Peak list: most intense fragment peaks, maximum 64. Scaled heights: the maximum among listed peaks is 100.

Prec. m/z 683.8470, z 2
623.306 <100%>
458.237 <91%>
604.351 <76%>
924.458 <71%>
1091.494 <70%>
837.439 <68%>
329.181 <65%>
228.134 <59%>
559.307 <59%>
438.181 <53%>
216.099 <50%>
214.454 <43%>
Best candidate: AGVTNSTISM(+15.99)IEK (probable, 90%)
PTMs: oxidation on M10
Elemental formula: C56H99N15O22S
Theoretical neutral mass: 1365.6810 Da
Matched intensity: 50%
Bonds covered: 4 of 12
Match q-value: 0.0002
Protein match: Probable transcriptional regulator (PA5301, Q9HTQ3)
What each peak is:
216.099  internal-TN
228.134  b3
329.181  b4
559.307  y5-64
623.306  y5
837.439  y7

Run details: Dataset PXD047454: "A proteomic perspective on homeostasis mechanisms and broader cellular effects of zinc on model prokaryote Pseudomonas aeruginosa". Source organism: Pseudomonas aeruginosa PAO1. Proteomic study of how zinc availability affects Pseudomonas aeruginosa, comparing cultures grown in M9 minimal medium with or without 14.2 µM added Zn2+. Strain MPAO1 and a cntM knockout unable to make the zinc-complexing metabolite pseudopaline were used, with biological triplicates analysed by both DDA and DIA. Sample conditions: material: cells; medium: M9 minimal medium; time: 16 h (mid-log phase). Protease used: trypsin. Measurements were performed with Q Exactive as the instrument.